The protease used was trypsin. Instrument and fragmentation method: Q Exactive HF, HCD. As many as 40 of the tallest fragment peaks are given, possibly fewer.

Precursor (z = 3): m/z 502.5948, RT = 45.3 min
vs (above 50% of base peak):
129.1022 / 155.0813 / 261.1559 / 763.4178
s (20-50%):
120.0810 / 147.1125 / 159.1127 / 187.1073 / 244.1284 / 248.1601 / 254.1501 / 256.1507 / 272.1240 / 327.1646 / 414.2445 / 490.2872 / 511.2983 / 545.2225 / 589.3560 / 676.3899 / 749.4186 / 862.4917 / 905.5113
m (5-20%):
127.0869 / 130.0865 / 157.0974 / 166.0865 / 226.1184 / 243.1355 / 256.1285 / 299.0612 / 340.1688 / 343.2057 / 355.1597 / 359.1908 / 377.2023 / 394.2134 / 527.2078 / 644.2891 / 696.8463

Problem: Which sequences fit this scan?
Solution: {"ESGVDGVVSSVLETK": "99%"}

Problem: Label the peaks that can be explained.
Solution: y1 = 147.1125, y2 = 248.1601, y3 = 377.2023, y4 = 490.2872, y5 = 589.3560, y6 = 676.3899, y7 = 763.4178, y8 = 862.4917, b6 = 545.2225, b7 = 644.2891, y1-H2O = 129.1022, y1-NH3 = 130.0865, y3-H2O = 359.1908, b4-H2O = 355.1597, b6-H2O = 527.2078, int. SGV-H2O = 226.1184, int. SGV = 244.1284, int. GVD = 272.1240